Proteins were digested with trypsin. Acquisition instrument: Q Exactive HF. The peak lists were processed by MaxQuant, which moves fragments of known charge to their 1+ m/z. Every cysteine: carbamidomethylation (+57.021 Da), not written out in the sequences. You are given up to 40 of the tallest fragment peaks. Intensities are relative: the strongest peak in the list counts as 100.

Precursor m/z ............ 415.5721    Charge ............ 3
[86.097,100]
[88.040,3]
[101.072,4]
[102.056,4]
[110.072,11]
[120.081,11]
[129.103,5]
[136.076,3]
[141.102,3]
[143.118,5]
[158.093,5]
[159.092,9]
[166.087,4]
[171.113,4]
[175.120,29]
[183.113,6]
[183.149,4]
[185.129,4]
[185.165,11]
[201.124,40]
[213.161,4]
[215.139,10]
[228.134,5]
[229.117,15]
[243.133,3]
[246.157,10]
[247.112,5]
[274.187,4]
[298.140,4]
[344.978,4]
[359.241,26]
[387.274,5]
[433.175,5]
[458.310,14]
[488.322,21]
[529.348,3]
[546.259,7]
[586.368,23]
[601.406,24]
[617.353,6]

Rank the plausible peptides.
#1 VM[+15.9949]IDALGAVIAR (99%)

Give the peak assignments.
- imm(L/I), 86.097
- imm(D), 88.040
- internal LG-CO, 143.118
- y1-NH3, 158.093
- internal LG, 171.113
- y1, 175.120
- b2-CH4SO, 183.113
- internal AL, 185.129
- internal VI-CO, 185.165
- internal ID-CO, 201.124
- internal VI, 213.161
- internal GAV, 228.134
- internal ID, 229.117
- y2, 246.157
- b2, 247.112
- y3, 359.241
- y4, 458.310
- y5, 529.348
- b5, 546.259
- y6, 586.368

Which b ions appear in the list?
b2 and b5.

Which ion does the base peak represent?
The identity of the m/z 86.097 peak is imm(L/I): the immonium ion of leucine or isoleucine.

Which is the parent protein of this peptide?
DNA protection during starvation protein (dps, A0ABY3YXL0), residues 107 to 118.